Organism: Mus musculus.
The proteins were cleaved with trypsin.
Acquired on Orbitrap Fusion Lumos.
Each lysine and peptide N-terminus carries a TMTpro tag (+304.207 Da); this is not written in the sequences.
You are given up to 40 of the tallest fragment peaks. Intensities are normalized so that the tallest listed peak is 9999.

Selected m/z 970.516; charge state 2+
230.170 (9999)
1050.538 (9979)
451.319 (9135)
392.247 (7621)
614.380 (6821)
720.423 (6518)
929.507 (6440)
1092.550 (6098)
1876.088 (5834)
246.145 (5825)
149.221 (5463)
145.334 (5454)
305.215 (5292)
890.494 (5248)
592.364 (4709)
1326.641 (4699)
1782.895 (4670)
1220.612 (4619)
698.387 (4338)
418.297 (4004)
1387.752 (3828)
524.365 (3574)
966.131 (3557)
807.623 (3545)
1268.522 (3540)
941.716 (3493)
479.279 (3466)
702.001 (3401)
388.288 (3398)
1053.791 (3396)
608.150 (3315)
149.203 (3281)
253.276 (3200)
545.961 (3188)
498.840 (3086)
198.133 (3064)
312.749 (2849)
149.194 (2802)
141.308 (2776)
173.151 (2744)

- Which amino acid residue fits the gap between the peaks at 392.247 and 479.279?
  Peak-to-peak difference 87.032; matches serine (S), residue mass 87.032.

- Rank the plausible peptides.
  SSLQQSDFEYK (firm)

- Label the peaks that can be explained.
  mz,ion
1050.538,b7
451.319,y1
392.247,b1
614.380,y2
720.423,b4
1092.550,y6
305.215,tag ion
890.494,y4
592.364,b3
1326.641,b9
1220.612,y7
479.279,b2

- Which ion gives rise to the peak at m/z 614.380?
  Ion: y2. m/z: 614.380. Corresponds to the last 2 residues (YK), charge 1+.

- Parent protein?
  Nebulin (Neb, A0A571BF58), residues 6332 to 6342.

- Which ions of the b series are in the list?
  b1, b2, b3, b4, b7 and b9.

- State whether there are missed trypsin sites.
  None were missed.